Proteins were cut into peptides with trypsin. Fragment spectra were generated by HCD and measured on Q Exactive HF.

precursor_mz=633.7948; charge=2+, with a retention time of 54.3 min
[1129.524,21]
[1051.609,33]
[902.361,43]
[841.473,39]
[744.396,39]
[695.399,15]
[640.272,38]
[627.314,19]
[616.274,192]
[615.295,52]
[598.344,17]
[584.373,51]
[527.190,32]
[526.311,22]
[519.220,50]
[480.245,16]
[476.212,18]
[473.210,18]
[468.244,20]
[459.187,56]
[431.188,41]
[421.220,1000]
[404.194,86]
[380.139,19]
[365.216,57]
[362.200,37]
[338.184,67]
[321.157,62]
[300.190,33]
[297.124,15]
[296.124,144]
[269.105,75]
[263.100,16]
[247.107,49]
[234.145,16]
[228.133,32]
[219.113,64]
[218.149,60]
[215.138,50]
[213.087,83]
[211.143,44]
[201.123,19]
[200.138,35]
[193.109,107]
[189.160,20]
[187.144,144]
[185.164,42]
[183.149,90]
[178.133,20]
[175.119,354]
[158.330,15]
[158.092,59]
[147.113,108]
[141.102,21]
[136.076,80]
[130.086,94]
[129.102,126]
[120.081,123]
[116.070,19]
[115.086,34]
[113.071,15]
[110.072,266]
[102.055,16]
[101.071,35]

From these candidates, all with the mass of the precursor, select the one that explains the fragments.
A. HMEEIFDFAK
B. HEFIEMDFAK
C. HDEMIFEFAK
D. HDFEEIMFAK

A, HMEEIFDFAK. b and y ions matched: 10 for A, 6 for B, 5 for C and 5 for D.

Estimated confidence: high, 99%
Peak labels:
mz,ion
110.072,H immonium
129.102,y1-H2O
120.081,F immonium
147.113,y1
130.086,y1-NH3
269.105,b2
218.149,y2
365.216,y3
902.361,b7
640.272,b5
200.138,y2-H2O
527.190,b4
1129.524,y9
201.123,y2-NH3
380.139,b3-H2O
627.314,y5
480.245,y4
102.055,E immonium